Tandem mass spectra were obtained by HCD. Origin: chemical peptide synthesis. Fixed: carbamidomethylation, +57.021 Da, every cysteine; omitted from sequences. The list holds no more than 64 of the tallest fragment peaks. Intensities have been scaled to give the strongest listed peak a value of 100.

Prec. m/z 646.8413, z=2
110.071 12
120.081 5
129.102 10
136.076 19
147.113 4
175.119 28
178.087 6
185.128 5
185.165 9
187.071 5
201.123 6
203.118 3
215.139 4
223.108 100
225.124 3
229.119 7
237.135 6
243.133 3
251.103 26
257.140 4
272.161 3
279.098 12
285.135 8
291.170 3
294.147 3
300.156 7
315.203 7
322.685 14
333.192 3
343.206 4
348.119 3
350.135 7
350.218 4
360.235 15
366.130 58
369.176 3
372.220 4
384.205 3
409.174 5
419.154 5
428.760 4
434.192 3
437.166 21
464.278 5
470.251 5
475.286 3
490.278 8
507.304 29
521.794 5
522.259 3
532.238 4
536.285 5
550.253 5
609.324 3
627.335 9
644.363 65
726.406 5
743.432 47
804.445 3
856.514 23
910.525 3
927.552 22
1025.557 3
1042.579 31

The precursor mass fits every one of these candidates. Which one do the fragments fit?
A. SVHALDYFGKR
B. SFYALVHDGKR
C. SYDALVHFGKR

C

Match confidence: very strong
Annotation: 175.119 (y1) | 360.235 (y3) | 507.304 (y4) | 644.363 (y5) | 322.685 (y5^2) | 743.432 (y6) | 372.220 (y6^2) | 856.514 (y7) | 428.760 (y7^2) | 927.552 (y8) | 464.278 (y8^2) | 1042.579 (y9) | 521.794 (y9^2) | 251.103 (b2) | 366.130 (b3) | 437.166 (b4) | 550.253 (b5) | 343.206 (y3-NH3) | 490.278 (y4-NH3) | 627.335 (y5-NH3) | 726.406 (y6-NH3) | 910.525 (y8-NH3) | 1025.557 (y9-NH3) | 348.119 (b3-H2O) | 419.154 (b4-H2O) | 532.238 (b5-H2O) | 223.108 (a2) | 409.174 (a4) | 522.259 (a5) | 185.128 (int(AL)) | 187.071 (int(DA)) | 237.135 (int(VH)) | 257.140 (int(HF-CO)) | 279.098 (int(YD)) | 285.135 (int(HF)) | 300.156 (int(DAL)) | 333.192 (int(FGK)) | 350.135 (int(YDA)) | 350.218 (int(LVH)) | 384.205 (int(VHF)) | 470.251 (int(HFGK)) | 110.071 (imm H) | 120.081 (imm F) | 136.076 (imm Y)